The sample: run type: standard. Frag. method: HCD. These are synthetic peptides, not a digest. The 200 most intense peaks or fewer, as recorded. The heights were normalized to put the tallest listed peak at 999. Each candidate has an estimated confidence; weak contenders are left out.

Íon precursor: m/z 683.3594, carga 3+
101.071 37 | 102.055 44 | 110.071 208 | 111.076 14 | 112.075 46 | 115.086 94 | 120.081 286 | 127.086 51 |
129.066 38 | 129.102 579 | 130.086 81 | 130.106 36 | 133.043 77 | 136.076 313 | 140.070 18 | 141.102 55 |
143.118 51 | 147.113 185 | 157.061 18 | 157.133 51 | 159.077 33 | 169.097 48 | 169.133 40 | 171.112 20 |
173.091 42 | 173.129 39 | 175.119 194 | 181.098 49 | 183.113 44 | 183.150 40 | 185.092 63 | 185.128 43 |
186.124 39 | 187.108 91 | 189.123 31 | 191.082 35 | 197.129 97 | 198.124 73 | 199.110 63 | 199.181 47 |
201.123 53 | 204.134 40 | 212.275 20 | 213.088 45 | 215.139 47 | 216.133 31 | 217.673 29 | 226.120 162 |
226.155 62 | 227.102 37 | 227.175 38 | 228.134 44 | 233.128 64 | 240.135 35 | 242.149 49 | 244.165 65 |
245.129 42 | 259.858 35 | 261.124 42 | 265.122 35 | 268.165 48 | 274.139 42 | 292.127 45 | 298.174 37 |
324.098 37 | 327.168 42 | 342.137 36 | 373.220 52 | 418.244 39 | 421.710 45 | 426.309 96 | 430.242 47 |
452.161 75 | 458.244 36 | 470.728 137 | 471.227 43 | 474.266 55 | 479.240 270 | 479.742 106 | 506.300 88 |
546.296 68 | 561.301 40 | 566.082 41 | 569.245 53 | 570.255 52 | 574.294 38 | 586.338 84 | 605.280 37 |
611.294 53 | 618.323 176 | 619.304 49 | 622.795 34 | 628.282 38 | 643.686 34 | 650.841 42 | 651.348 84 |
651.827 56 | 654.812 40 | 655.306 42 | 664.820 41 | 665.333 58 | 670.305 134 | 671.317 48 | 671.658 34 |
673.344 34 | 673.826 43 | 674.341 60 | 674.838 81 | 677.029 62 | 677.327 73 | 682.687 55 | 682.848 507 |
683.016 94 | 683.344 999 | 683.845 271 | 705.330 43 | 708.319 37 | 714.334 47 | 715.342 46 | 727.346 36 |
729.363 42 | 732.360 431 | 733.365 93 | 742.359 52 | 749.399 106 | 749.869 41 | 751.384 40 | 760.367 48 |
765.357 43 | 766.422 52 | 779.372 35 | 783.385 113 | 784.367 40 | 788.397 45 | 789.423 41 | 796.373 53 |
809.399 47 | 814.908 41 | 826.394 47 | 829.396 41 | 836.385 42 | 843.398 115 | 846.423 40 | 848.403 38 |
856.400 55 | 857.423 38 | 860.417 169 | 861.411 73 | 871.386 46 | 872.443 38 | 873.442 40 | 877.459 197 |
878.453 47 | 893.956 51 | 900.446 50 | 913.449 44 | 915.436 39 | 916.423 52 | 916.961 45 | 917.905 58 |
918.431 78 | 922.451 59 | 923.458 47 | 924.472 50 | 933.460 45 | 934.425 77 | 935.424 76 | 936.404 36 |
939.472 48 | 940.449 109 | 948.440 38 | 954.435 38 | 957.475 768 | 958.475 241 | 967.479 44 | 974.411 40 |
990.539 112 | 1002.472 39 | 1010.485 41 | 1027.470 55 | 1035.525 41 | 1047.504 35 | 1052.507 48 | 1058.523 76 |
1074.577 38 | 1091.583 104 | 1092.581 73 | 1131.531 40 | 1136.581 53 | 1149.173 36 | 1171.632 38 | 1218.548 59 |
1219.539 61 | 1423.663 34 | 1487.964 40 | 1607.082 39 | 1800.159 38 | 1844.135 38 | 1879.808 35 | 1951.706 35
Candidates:
- KALLC[Carbamidomethyl]YQLTPQNGSTPTR 99%
Calculated monoisotopic mass: 2047.0521 Da | Mass error: +2.1 ppm | Share of listed intensity explained: 31% | Bonds covered: 13 of 17 | Order taken from the database: K1-L4, P16-T17
Peak identities: immonium Q 101.071, immonium C(cam) 133.043, immonium Y 136.076, y1 175.119, b2-NH3 183.113, int TPQ 327.168, y3 373.220, y8-H2O++ 421.710, b4 426.309, int C[Carbamidomethyl]YQ 452.161, int ALLC[Carbamidomethyl] 458.244, y9-NH3++ 470.728, y9-NH3++ iso1 471.227, y4 474.266, y9++ 479.240, y9++ iso1 479.742, b9++ 546.296, y5 561.301, b5 586.338, y6 618.323, y7 732.360, y7 iso1 733.365, b6 749.399, y8-NH3 843.398, y8 860.417, b7 877.459, y9-H2O 939.472, y9-NH3 940.449, y9 957.475, y9 iso1 958.475, b8 990.539, y10 1058.523, b9-NH3 1074.577, b9 1091.583, b9 iso1 1092.581, b10-NH3 1171.632